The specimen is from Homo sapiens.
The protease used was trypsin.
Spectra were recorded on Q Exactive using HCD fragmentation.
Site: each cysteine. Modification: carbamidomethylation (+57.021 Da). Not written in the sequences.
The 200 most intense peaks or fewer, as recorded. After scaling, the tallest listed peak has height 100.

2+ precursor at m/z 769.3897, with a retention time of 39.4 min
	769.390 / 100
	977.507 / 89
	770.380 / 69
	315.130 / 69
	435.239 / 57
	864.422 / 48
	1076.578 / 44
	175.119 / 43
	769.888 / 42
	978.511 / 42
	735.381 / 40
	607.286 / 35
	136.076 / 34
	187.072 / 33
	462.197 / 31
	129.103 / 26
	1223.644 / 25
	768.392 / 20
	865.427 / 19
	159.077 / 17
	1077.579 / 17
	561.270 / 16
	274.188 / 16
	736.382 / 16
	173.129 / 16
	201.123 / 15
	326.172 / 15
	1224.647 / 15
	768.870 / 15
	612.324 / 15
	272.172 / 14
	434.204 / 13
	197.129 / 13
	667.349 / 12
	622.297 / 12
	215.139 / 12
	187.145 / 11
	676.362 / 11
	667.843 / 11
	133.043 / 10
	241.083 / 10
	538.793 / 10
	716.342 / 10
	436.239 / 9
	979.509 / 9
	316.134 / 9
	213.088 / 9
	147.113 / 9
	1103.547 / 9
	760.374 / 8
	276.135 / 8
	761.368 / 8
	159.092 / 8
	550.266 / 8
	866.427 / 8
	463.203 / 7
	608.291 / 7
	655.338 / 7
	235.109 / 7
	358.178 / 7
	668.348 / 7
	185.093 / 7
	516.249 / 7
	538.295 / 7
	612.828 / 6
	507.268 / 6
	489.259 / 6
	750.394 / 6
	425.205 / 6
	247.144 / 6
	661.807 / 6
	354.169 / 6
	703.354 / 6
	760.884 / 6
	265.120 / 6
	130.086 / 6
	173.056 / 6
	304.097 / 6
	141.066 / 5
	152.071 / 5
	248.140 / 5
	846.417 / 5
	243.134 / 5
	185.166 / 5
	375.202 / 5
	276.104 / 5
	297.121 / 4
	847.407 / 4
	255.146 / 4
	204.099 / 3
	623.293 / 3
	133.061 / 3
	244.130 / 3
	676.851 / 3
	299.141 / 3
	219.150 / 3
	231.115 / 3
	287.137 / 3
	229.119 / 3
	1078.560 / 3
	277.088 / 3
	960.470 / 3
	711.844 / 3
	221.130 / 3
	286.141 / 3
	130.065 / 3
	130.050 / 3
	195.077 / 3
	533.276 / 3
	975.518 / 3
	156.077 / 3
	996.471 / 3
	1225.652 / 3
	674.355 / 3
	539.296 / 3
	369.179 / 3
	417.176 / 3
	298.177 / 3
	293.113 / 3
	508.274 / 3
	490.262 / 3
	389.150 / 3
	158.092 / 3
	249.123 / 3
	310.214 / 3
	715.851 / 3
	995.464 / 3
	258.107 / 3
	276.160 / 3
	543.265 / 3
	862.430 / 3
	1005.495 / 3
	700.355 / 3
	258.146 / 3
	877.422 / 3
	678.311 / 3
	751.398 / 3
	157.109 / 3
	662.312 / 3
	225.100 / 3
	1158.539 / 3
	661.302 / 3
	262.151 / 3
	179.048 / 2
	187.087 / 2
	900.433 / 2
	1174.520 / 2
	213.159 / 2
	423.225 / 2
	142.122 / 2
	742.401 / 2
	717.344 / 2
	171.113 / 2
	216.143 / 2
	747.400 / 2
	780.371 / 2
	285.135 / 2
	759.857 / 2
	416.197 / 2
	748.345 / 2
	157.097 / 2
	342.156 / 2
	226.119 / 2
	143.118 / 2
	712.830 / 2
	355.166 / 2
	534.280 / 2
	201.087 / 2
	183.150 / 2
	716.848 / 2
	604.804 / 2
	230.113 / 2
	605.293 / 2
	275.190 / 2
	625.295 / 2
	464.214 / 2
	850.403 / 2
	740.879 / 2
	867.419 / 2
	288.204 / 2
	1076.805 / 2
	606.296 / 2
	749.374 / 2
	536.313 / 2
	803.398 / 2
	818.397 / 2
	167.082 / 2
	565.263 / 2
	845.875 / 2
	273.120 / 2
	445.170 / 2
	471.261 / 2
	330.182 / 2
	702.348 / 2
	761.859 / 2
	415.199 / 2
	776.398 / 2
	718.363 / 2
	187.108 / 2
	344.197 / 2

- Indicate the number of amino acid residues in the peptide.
  Length: 13 residues.

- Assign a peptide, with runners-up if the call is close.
  GEQFVLEKGDYPR
Confidence: high

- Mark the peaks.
  136.076 immonium Y, 157.109 y1-H2O, 158.092 y1-NH3, 159.077 a2, 173.056 int GD, 175.119 y1, 185.166 int VL-CO, 187.072 b2, 213.159 int VL, 215.139 int LE-CO, 216.143 int LE-CO isotope, 219.150 int FV-CO, 243.134 int LE, 247.144 int FV, 248.140 int QF-CO, 255.146 y2-NH3, 258.146 int EK, 272.172 y2, 276.135 int QF, 287.137 a3, 297.121 b3-H2O, 315.130 b3, 316.134 b3 isotope, 375.202 int QFV, 434.204 a4, 435.239 y3, 436.239 y3 isotope, 445.170 b4-NH3, 462.197 b4, 463.203 b4 isotope, 464.214 int KGDY, 489.259 y8++, 533.276 a5, 534.280 a5 isotope, 538.793 y9++, 539.296 y9++ isotope, 543.265 b5-H2O, 550.266 y4, 561.270 b5, 607.286 y5, 608.291 y5 isotope, 612.324 y10++, 612.828 y10++ isotope, 625.295 b11-NH3++, 667.349 y11-H2O++, 674.355 b6, 676.362 y11++, 718.363 y6-NH3, 735.381 y6, 736.382 y6 isotope, 740.879 y12++, 760.374 prec-H2O++, 769.390 prec++, 769.888 prec++ isotope, 803.398 b7, 846.417 y7-H2O, 847.407 y7-NH3, 864.422 y7, 865.427 y7 isotope, 866.427 y7 2nd isotope, 960.470 y8-NH3, 977.507 y8, 978.511 y8 isotope, 979.509 y8 2nd isotope, 1076.578 y9, 1077.579 y9 isotope, 1103.547 b10, 1223.644 y10, 1224.647 y10 isotope, 1225.652 y10 2nd isotope